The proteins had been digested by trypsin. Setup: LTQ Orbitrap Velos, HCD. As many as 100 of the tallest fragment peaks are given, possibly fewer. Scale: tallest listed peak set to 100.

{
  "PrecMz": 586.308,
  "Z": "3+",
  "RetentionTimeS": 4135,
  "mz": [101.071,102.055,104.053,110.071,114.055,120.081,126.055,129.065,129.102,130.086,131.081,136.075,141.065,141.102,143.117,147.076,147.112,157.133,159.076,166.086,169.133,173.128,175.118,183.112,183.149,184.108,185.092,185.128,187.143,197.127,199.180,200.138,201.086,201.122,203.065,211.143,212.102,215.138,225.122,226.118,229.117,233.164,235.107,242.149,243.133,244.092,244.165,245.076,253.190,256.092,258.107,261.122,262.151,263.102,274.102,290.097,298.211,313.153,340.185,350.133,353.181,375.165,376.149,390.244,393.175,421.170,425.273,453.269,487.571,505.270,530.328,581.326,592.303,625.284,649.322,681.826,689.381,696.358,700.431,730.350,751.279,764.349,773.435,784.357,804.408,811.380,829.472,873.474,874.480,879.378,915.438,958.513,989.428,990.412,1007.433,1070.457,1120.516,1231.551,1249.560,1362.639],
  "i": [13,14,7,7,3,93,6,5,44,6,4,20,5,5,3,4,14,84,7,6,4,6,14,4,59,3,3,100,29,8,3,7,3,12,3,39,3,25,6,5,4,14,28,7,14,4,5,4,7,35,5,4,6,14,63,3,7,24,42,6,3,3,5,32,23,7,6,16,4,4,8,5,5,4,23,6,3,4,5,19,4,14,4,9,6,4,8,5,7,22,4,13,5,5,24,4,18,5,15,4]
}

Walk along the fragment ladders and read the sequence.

The neutral mass calculated from the precursor m/z 586.308 and charge 3+ is 1755.902 Da.

Reading the y ions from the C-terminus, with water plus a proton (19.018) as the start:
y1 147.112: +128.094 = K
y3 390.244: +243.132 = tentatively D + K, or R + S, order unknown
y4 505.270: +115.026 = D
y5 592.303: +87.033 = S
y6 649.322: +57.019 = G
y7 764.349: +115.027 = D
y8 879.378: +115.029 = D
y9 1007.433: +128.055 = Q
y10 1120.516: +113.083 = L/I
y11 1249.560: +129.044 = E
y12 1362.639: +113.079 = L/I
Remainder from the last y ion to MH+: 394.27 = unidentified residues

The b series goes from the N-terminus, and its starting value is a proton (1.007):
b2 185.128: +184.121 = tentatively A + L/I, order unknown
b3 298.211: +113.083 = L/I

Joining the ladders at b 298.211 and y 1362.639: 97.07 = P

Result: [184.121 Da]LPLELQDDGSD[243.132 Da]K, incomplete where a mass is shown. Leu and Ile weigh the same, so both are written L.

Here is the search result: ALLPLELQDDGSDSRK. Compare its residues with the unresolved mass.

184.121: AL, 184.121 by calculation
243.132: SR, 243.133 by calculation
Calculated mass 1755.900 Da; observed 1755.902 Da.

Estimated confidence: 0.99
Peak annotations: {"imm. Q": 101.071, "imm. E": 102.055, "y_1-18": 129.102, "y_1-17": 130.086, "y_1": 147.112, "a_2": 157.133, "b_2": 185.128, "SDS internal": 290.097, "b_3": 298.211, "PLE internal": 340.185, "y_3": 390.244, "LPLE internal": 453.269, "y_4": 505.270, "PLELQ internal": 581.326, "y_5": 592.303, "y_11^2": 625.284, "y_6": 649.322, "y_12^2": 681.826, "y_13^2": 730.350, "y_7": 764.349, "y_8": 879.378, "y_9-18": 989.428, "y_9-17": 990.412, "y_9": 1007.433, "y_10": 1120.516, "y_11-18": 1231.551, "y_11": 1249.560, "y_12": 1362.639}